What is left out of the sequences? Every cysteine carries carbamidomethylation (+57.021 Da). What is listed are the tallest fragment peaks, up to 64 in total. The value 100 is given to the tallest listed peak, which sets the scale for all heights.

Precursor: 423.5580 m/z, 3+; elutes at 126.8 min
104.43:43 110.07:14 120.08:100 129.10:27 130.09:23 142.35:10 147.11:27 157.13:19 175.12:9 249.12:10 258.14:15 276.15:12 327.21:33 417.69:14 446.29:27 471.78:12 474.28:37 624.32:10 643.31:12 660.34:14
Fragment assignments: imm F = 120.08 | y1-H2O = 129.10 | y1-NH3 = 130.09 | y1 = 147.11 | y2-H2O = 258.14 | y2 = 276.15 | b3 = 327.21 | a4 = 446.29 | b4 = 474.28 | b6-NH3 = 643.31 | b6 = 660.34
Best candidate: RLGFADSVFEK
Assignment confidence: 99%
Chemical formula: C58H89N15O17 | Calculated mass: 1267.6561 Da | Precursor mass error: -3.1 ppm | Bonds covered: 5 of 10 | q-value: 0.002 | Measured neutral mass: 1267.652 Da

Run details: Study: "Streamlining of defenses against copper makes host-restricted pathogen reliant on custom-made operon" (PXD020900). Sample from Bordetella bronchiseptica. Peptides were produced with trypsin as the protease. Tandem mass spectra were obtained on Q Exactive.